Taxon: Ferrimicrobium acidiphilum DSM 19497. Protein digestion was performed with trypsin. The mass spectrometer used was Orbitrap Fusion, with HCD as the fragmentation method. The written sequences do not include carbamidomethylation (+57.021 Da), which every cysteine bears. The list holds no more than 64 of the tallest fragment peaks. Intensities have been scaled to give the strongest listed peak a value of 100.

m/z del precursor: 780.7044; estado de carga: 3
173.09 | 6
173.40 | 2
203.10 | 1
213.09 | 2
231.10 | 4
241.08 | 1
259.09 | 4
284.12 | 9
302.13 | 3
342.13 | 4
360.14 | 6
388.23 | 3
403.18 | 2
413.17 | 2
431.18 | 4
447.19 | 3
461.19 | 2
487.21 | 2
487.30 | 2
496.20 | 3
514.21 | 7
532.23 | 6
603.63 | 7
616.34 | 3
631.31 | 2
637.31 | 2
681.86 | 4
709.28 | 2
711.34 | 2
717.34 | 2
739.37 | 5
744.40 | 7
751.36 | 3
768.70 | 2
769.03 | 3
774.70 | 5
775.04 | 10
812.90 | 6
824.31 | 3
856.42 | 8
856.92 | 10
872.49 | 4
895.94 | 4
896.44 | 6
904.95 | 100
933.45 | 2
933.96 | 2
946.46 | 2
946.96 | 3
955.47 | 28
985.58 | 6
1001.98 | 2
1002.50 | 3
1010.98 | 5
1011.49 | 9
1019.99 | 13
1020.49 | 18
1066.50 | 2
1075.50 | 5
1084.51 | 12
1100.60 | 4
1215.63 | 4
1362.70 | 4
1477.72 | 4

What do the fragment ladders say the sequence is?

The precursor has m/z 780.7044 and charge 3+, which gives a neutral mass of 2339.091 Da.

y series (read from the C-terminus; start 19.018, water plus a proton):
y? 388.23: +369.21 = residues not identified by this step
y? 487.30: +99.07 = V
y? 616.34: +129.04 = E
y? 744.40: +128.06 = Q
y? 872.49: +128.09 = K
y? 985.58: +113.09 = L/I
y? 1100.60: +115.02 = D
y? 1215.63: +115.03 = D
y? 1362.70: +147.07 = F
y? 1477.72: +115.02 = D
Last y ion to MH+: 862.38 = residues not identified by this step

We read the b series from the N-terminus, starting from a proton (1.007):
b2 173.09: +172.08 = perhaps A + T (order unknown)
b3 302.13: +129.04 = maybe E
b4 431.18: +129.05 = E
b5 532.23: +101.05 = T

From b 532.23, y 1477.72 and the neutral mass: 331.16 = residues not identified by this step

Result: {172.08}{129.04}ET{331.16}DFDDLKQEV{369.21}, incomplete where a mass is shown. I and L are not distinguished.

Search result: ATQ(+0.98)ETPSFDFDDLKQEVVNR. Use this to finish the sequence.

AT weighs 172.085, for the gap of 172.08.
Q(+0.98) weighs 129.043, for the gap of 129.04.
PSF weighs 331.153, for the gap of 331.16.
VNR weighs 369.212, for the gap of 369.21.
The peptide's calculated mass is 2339.092 Da.

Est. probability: 99%
Fragment ions:
* 904.95 = y15^2
* 955.47 = y16^2
* 1020.49 = y17^2 13C
* 1019.99 = y17^2
* 1084.51 = y18^2
* 856.92 = y14^2 13C
* 775.04 = precursor-NH3^3
* 1011.49 = y17-NH3^2
* 284.12 = b3-H2O
* 856.42 = y14^2
* 744.40 = y6
* 514.21 = b5-H2O
* 896.44 = y15-NH3^2
* 532.23 = b5
* 812.90 = y13^2
* 360.14 = internal-TQ(+0.98)E
* 173.09 = b2
* 985.58 = y8
* 1075.50 = y18-H2O^2
* 1010.98 = y17-H2O^2
* 774.70 = precursor-H2O^3
* 739.37 = y12^2
* 431.18 = b4
* 259.09 = internal-Q(+0.98)E
* 895.94 = y15-H2O^2
* 342.13 = internal-TQ(+0.98)E-H2O
* 1215.63 = y10
* 1362.70 = y11
* 231.10 = internal-TQ(+0.98)
* 681.86 = y11^2
* 872.49 = y7
* 1100.60 = y9
* 1477.72 = y12
* 616.34 = y5
* 946.96 = y16-NH3^2
* 447.19 = internal-PSFD
* 302.13 = b3
* 388.23 = y3
* 487.30 = y4
* 213.09 = internal-TQ(+0.98)-H2O
* 413.17 = b4-H2O
* 709.28 = internal-PSFDFD
* 946.46 = y16-H2O^2
* 403.18 = a4
* 461.19 = internal-TQ(+0.98)ET
* 241.08 = internal-Q(+0.98)E-H2O
* 203.10 = internal-TQ(+0.98)-CO